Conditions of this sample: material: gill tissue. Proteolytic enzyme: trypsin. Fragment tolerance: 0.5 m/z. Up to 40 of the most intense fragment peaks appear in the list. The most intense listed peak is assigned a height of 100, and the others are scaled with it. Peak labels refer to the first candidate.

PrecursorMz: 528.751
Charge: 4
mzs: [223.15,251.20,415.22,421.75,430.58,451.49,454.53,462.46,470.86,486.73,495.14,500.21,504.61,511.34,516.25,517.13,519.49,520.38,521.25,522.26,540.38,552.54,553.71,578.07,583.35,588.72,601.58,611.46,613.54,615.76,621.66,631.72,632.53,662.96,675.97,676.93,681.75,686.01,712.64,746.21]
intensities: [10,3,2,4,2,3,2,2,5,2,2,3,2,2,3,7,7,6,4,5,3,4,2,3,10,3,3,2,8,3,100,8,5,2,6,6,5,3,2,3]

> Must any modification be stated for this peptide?
No, none.

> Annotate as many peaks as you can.
y13++ at 662.96; y14++ +V at 712.64; y16+++ +WH at 583.35; y17+++ +D at 621.66; b2 +SY at 251.20; a2 or y4++ at 223.15

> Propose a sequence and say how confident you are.
SYDWHVVAVDGHDADAINK
Probability correct: 99%

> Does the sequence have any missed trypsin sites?
Zero missed sites.

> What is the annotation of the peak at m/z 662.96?
The ion y13++ gives the peak at m/z 662.96; it corresponds to the last 13 residues (VAVDGHDADAINK), charge 2+.